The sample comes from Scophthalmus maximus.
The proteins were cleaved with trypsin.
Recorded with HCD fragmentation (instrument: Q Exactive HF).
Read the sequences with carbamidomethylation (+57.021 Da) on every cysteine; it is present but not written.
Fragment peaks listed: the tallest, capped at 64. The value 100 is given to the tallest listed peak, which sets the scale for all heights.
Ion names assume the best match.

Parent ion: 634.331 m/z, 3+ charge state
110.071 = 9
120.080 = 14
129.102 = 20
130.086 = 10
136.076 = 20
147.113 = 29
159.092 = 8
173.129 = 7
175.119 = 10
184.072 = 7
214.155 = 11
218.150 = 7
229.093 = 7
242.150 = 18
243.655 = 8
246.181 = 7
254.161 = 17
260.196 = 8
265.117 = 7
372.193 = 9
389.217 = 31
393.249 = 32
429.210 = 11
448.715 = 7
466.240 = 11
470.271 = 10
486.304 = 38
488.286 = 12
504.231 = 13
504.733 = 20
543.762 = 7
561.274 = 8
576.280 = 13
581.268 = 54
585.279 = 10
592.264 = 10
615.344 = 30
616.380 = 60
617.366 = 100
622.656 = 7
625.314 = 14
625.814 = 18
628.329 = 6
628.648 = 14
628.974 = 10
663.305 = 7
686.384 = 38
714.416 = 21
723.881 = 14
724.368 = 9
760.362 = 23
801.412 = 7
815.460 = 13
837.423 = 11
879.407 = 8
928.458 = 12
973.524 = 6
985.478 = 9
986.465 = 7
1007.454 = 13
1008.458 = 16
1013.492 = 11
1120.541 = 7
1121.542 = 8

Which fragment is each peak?
175.119 y1 +R
486.304 y4 +PIT
243.655 y4²⁺
615.344 y5 +E
714.416 y6 +V
815.460 y7 +T
973.524 y9 +GT
760.362 b6
429.210 b7²⁺ +P
928.458 b8 +A
985.478 b9 +G
543.762 b10²⁺ +T
585.279 b11-H2O²⁺
265.117 a2
628.329 prec-H2O³⁺
628.648 prec-NH3³⁺
466.240 internal-RPDP
136.076 immonium Y

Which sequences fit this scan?
YEVRPDPAGTTVEPITR
Confidence: 0.99
Other contenders: -

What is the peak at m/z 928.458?
m/z 928.458 = b8; the first 8 residues (YEVRPDPA), charge 1+.

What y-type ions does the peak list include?
y1, y4, y5, y6, y7 and y9.

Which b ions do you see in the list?
b6, b7, b8, b9 and b10.

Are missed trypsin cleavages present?
No, none.